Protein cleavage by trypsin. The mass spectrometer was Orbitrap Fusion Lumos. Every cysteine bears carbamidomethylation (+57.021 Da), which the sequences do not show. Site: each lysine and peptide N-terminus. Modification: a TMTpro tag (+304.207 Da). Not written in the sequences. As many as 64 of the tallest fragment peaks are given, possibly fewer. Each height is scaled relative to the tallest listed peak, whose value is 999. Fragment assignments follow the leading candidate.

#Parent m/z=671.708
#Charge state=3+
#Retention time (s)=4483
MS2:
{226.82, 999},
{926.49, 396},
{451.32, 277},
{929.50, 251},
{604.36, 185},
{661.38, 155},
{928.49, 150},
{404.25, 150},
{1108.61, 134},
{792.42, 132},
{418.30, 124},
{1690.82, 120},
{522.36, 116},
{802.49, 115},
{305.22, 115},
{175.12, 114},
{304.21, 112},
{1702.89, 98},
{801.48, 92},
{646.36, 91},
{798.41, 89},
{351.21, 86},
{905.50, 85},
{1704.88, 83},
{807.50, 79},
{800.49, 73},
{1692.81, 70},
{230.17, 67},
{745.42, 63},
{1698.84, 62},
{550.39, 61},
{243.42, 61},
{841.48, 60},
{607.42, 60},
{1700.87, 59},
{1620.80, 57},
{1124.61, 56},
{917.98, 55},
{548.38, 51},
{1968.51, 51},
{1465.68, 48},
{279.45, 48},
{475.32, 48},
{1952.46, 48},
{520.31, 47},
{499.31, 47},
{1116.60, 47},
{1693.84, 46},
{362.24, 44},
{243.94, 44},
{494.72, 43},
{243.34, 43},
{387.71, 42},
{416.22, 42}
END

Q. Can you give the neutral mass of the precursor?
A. Result 2012.102 Da; calc: (m/z − 1.00728) × 3.

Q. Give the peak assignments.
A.
y1 +R 175.12
y2 +K 607.42
y2++ 304.21
y4 +AE 807.50
y4++ 404.25
y6 +WD 1108.61
y11++ 798.41
b1 +I 418.30
b2 +G 475.32
b4 +AN(deam) 661.38
b5 +M 792.42
b6 +I 905.50
intact tag 305.22

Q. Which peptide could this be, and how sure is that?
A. IGAN(deam)MIWDAEKR, confident

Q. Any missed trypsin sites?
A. n = 1; after K11.

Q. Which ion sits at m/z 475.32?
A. The signal at m/z 475.32 corresponds to b2, namely the first 2 residues (IG), charge 1+.

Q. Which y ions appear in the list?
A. y1, y2, y4, y6 and y11.

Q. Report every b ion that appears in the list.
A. b1, b2, b4, b5 and b6.